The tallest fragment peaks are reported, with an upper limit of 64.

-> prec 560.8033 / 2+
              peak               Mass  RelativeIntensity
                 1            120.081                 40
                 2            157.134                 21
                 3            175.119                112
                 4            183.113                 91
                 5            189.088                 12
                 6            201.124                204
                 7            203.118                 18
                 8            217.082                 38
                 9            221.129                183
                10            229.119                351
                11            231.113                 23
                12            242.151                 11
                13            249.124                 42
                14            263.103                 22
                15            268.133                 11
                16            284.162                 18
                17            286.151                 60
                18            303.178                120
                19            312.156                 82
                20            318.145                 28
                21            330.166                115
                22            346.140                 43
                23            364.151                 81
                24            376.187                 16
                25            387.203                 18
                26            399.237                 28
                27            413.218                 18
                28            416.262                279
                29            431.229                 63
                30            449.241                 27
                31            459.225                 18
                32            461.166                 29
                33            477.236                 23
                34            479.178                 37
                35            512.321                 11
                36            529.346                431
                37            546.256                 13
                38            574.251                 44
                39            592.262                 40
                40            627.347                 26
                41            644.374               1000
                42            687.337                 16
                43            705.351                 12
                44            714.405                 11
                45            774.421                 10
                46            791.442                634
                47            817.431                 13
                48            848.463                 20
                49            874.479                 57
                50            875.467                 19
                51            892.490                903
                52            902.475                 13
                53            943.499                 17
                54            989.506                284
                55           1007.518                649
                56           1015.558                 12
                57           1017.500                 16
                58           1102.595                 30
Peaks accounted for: imm. F (120.081), y1 (175.119), int DT-CO (189.088), a2 (201.124), int DT (217.082), int TF-CO (221.129), b2 (229.119), int TF-H2O (231.113), int IQ (242.151), int TF (249.124), int FD (263.103), y2-NH3 (286.151), y2 (303.178), b3-H2O (312.156), b3 (330.166), int DTF-H2O (346.140), int DTF (364.151), int FDI (376.187), y3-NH3 (399.237), y3 (416.262), a4 (449.241), b4-H2O (459.225), b4 (477.236), int DTFD (479.178), y4-NH3 (512.321), y4 (529.346), b5-H2O (574.251), b5 (592.262), y5-NH3 (627.347), y5 (644.374), b6-H2O (687.337), b6 (705.351), y6-NH3 (774.421), y6 (791.442), y7-H2O (874.479), y7-NH3 (875.467), y7 (892.490), y8-H2O (989.506), y8 (1007.518)
Best hit: LDTFDIIQR [95%]
Modifications: none
Chemical formula: C50H81N13O16
Calculated monoisotopic mass: 1119.5924 Da
Precursor mass error: -0.3 ppm
Cleavages seen: 8 of 8

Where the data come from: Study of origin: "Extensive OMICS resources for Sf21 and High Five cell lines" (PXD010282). Species in the dataset: Spodoptera frugiperda and Trichoplusia ni. The sample: strain: High Five; material: cells; extract: tryptic peptides, high pH reversed-phase prefractionated; method: MaxQuant Andromeda peak list, HCD FTMS. The proteins had been digested by trypsin. Fragments with a clear isotope pattern were recalculated as singly charged ions.